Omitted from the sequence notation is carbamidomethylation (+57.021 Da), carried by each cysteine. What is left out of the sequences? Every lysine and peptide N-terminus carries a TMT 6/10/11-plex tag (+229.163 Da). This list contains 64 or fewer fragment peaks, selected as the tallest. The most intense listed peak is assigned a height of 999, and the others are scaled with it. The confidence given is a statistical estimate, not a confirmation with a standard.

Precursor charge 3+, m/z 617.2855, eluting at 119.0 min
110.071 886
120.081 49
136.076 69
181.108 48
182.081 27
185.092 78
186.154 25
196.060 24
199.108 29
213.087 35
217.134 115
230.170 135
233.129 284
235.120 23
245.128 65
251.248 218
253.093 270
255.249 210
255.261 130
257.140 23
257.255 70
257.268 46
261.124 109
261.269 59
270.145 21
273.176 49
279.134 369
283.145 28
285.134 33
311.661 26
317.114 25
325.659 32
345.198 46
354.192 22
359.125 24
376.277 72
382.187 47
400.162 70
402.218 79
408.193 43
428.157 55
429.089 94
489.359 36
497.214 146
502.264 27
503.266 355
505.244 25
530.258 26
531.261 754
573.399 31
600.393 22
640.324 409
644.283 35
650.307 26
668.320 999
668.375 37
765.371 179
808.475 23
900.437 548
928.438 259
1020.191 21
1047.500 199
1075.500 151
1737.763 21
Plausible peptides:
* DGEHPYFPFHDPY, 99%
Molecular formula: C86[13C]4H113N18[15N]O24; Calculated mass: 1848.8310 Da; Precursor mass error: +2.0 ppm; Backbone bonds with an ion: 9 of 12; Source protein: alcohol dehydrogenase (NADP(+)) (A0A3Q2FT72); Residues: 312-324; Organism: Cyprinodon variegatus; Observed mass: 1848.835 Da; Stretches of unproven order: P8-D11
Assigned peaks:
110.071 886 imm(H)
120.081 49 imm(F)
136.076 69 imm(Y)
181.108 48 n/a
182.081 27 y1
185.092 78 int DP-CO
186.154 25 n/a
196.060 24 n/a
199.108 29 n/a
213.087 35 int DP
217.134 115 int FP-CO
230.170 135 intact tag
233.129 284 n/a
235.120 23 int HP
245.128 65 int FP
251.248 218 n/a
253.093 270 int HD
255.249 210 n/a
255.261 130 n/a
257.140 23 int FH-CO
257.255 70 n/a
257.268 46 n/a
261.124 109 y2-H2O
261.269 59 n/a
270.145 21 n/a
273.176 49 n/a
279.134 369 y2
283.145 28 n/a
285.134 33 int FH
311.661 26 n/a
317.114 25 n/a
325.659 32 b4-H2O++
345.198 46 b1
354.192 22 n/a
359.125 24 n/a
376.277 72 n/a
382.187 47 int PFH
400.162 70 int FHD
402.218 79 b2
408.193 43 int PYF
428.157 55 n/a
429.089 94 n/a
489.359 36 n/a
497.214 146 int PFHD
502.264 27 n/a
503.266 355 a3
505.244 25 int PYFP
530.258 26 n/a
531.261 754 b3
573.399 31 n/a
600.393 22 n/a
640.324 409 a4
644.283 35 n/a
650.307 26 b4-H2O
668.320 999 b4
668.375 37 n/a
765.371 179 b5
808.475 23 n/a
900.437 548 a6
928.438 259 b6
1020.191 21 n/a
1047.500 199 n/a
1075.500 151 b7
1737.763 21 n/a

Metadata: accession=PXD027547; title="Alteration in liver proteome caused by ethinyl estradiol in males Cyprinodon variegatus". This one is from Cyprinodon variegatus. The protease used was trypsin. The mass spectrometer used for acquisition was LTQ Orbitrap Elite.